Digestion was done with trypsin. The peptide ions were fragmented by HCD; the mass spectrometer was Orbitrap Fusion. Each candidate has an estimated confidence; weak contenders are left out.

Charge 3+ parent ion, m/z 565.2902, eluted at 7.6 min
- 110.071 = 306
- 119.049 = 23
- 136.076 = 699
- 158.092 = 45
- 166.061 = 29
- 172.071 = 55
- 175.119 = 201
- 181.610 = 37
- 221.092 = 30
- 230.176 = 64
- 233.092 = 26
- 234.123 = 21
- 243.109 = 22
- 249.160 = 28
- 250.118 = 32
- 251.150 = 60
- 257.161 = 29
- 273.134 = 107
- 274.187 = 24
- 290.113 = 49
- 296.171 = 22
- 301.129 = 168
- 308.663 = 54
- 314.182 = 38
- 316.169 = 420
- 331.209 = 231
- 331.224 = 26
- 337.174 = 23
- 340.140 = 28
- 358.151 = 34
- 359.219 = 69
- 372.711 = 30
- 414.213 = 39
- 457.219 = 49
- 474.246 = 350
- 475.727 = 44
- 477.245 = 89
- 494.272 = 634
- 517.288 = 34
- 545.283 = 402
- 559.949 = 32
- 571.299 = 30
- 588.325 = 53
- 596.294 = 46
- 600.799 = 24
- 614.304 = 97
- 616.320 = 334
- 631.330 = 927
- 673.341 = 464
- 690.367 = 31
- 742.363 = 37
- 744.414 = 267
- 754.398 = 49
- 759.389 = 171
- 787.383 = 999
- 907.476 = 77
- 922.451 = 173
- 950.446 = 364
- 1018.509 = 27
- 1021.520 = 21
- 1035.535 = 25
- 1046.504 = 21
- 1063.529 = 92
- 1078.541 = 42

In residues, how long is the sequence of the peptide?
The peptide has 13 residues.

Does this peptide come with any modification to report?
Yes; a TMT 6/10/11-plex tag on the N-terminus.

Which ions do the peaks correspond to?
175.119 is y1 | 274.187 is y2 | 331.209 is y3 | 494.272 is y4 | 631.330 is y5 | 316.169 is y5++ | 744.414 is y6 | 372.711 is y6++ | 907.476 is y7 | 1021.520 is y8 | 1078.541 is y9 | 545.283 is b3 | 616.320 is b4 | 673.341 is b5 | 787.383 is b6 | 950.446 is b7 | 1063.529 is b8 | 600.799 is b9++ | 158.092 is y1-NH3 | 257.161 is y2-NH3 | 314.182 is y3-NH3 | 477.245 is y4-NH3 | 614.304 is y5-NH3 | 1046.504 is b8-NH3 | 517.288 is a3 | 922.451 is a7 | 1035.535 is a8 | 172.071 is GN internal | 221.092 is YG internal | 243.109 is AGN internal | 251.150 is IH internal | 273.134 is HY-CO internal | 301.129 is HY internal | 358.151 is HYG internal | 414.213 is YIH internal | 457.219 is HYGV internal | 110.071 is imm. H | 136.076 is imm. Y

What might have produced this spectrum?
(tmt)-EDAAGNYIHYGVR (99%)